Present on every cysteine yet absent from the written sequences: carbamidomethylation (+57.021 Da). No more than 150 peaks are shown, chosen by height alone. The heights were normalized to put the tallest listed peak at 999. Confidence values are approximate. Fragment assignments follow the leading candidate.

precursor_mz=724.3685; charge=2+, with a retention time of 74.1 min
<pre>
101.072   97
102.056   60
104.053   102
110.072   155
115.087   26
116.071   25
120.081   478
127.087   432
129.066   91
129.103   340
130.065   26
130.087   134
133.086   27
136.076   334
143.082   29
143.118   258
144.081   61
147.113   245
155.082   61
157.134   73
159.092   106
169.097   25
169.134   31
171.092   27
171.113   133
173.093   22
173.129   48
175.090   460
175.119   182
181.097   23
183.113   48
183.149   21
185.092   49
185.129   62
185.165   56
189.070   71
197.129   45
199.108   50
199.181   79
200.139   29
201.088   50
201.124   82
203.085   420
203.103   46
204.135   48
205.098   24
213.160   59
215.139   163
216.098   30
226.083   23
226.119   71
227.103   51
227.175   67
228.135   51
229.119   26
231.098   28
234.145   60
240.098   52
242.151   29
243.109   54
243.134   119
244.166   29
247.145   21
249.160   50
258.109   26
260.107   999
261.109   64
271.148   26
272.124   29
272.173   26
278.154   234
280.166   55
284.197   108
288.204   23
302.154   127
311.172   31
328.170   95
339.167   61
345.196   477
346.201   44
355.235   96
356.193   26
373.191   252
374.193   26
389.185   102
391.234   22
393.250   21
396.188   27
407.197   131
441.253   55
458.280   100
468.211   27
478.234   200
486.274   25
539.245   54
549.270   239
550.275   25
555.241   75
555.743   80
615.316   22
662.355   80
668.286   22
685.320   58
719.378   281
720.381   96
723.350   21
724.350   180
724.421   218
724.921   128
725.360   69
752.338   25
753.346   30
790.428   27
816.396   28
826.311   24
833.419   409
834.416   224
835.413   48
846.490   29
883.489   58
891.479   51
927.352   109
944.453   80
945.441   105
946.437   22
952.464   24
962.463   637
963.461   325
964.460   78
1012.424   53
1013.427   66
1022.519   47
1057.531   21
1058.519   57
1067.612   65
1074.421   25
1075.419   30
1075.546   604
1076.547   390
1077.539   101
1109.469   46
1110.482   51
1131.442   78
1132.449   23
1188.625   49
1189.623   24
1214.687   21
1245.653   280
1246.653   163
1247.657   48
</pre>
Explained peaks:
m/z 147.113: y(1)
m/z 278.154: y(2)
m/z 407.197: y(3)
m/z 478.234: y(4)
m/z 549.270: y(5)
m/z 662.355: y(6)
m/z 719.378: y(7)
m/z 833.419: y(8)
m/z 962.463: y(9)
m/z 1075.546: y(10)
m/z 1188.625: y(11)
m/z 1245.653: y(12)
m/z 203.085: b(2)
m/z 260.107: b(3)
m/z 373.191: b(4)
m/z 486.274: b(5)
m/z 615.316: b(6)
m/z 129.103: y(1)-H2O
m/z 130.087: y(1)-NH3
m/z 389.185: y(3)-H2O
m/z 816.396: y(8)-NH3
m/z 944.453: y(9)-H2O
m/z 945.441: y(9)-NH3
m/z 1057.531: y(10)-H2O
m/z 1058.519: y(10)-NH3
m/z 175.090: a(2)
m/z 345.196: a(4)
m/z 458.280: a(5)
m/z 115.087: internal AA-CO
m/z 143.082: internal AA
m/z 143.118: internal GL-CO
m/z 157.134: internal LA-CO
m/z 171.113: internal GL
m/z 173.093: internal AE-CO
m/z 185.129: internal LA
m/z 189.070: internal MG
m/z 199.181: internal LL-CO
m/z 201.088: internal AE
m/z 215.139: internal LE-CO
m/z 227.175: internal LL
m/z 242.151: internal GLA
m/z 243.134: internal LE
m/z 272.124: internal AAE
m/z 284.197: internal GLL
m/z 302.154: internal MGL
m/z 356.193: internal NGLA
m/z 102.056: imm(E)
m/z 104.053: imm(M)
m/z 261.109: b(3) 13C
m/z 346.201: a(4) 13C
m/z 374.193: b(4) 13C
m/z 550.275: y(5) 13C
m/z 720.381: y(7) 13C
m/z 834.416: y(8) 13C
m/z 835.413: y(8) 13C2
m/z 946.437: y(9)-NH3 13C
m/z 963.461: y(9) 13C
m/z 964.460: y(9) 13C2
m/z 1076.547: y(10) 13C
m/z 1189.623: y(11) 13C
m/z 1246.653: y(12) 13C
m/z 1247.657: y(12) 13C2
Peptide: AMGLLENGLAAEMK (firm)
Formula: C61H106N16O20S2
Intensity explained: 64%
Backbone bonds with an ion: 12 of 13

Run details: Species: Homo sapiens. Sample details: material: kidney tissue; method: LC-MS/MS, Q Exactive HF. Protein digestion was performed with trypsin. Method used for fragmentation: HCD.